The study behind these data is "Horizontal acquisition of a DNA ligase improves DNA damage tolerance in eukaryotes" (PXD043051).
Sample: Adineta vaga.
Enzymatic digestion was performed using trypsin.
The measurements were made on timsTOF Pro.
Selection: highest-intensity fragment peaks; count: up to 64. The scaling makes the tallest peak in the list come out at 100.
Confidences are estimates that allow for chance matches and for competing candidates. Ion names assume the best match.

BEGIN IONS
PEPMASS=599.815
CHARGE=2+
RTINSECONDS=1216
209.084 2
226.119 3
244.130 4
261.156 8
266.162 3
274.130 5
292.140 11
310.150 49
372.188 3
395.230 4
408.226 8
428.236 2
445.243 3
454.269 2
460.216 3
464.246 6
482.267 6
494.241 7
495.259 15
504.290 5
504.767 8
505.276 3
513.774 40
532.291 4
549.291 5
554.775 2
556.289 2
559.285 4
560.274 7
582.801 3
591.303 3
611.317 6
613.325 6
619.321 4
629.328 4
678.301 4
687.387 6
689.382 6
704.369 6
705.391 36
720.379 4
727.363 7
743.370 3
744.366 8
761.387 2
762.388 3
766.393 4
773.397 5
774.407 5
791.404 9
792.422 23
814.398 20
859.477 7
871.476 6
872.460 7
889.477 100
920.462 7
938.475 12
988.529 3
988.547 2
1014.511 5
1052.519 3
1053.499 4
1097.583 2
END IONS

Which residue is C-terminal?
K = lysine.

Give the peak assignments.
y2-NH3 244.130; y2 261.156; b3-H2O 292.140; b3 310.150; internal-PSPL 395.230; y3 408.226; y8^2+ 445.243; b5 494.241; y4 495.259; y9-H2O^2+ 504.767; y9^2+ 513.774; y10^2+ 549.291; internal-PLSFN 559.285; parent-NH3^2+ 591.303; internal-PSPLSF 629.328; y6-H2O 687.387; b7 704.369; y6 705.391; b8-H2O 773.397; y7-H2O 774.407; b8 791.404; y7 792.422; y8-H2O 871.476; y8-NH3 872.460; y8 889.477; b9-H2O 920.462; b9 938.475; b10 1052.519; y10 1097.583

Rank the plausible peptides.
1. TAHPSPLSFNK (very high)

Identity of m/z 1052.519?
mz=1052.519; ion=b10; description=the first 10 residues (TAHPSPLSFN), charge 1+